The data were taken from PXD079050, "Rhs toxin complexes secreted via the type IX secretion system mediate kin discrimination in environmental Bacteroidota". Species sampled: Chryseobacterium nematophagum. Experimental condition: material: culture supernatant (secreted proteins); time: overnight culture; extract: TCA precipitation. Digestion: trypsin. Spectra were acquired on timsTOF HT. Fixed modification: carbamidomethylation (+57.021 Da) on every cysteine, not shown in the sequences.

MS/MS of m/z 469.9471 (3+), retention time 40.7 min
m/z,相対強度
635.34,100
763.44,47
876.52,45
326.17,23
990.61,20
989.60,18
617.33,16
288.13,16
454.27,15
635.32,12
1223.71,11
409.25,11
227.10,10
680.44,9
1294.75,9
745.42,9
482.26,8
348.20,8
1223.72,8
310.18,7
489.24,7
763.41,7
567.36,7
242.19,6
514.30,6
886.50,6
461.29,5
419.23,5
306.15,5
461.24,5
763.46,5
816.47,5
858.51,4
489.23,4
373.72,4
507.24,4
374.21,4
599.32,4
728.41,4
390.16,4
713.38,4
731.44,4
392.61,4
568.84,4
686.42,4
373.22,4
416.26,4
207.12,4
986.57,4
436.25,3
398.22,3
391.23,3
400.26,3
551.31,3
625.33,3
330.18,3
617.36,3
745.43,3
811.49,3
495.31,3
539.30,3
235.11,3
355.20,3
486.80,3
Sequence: LASFLLKPEVYK (99%)
Precursor mass error: +1.5 ppm | Share of listed intensity explained: 63% | Cleavages seen: 9 of 11 | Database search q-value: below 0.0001 | Source protein: Hypoxanthine phosphoribosyltransferase (D1631_14705, A0A3M7LBB7) | Protein positions: 129-140 | Protein's organism: Chryseobacterium nematophagum
Fragment ions:
635.34	y5
763.44	y6
876.52	y7
326.17	internal-PEV
990.61	y8 13C
989.60	y8
617.33	y5-H2O
454.27	internal-KPEV
1223.71	y10
409.25	y3
227.10	internal-PE
1294.75	y11
745.42	y6-H2O
310.18	y2
514.30	b5-H2O
419.23	b4
858.51	y7-H2O
568.84	y9++
495.31	y8++
235.11	internal-SF
355.20	internal-KPE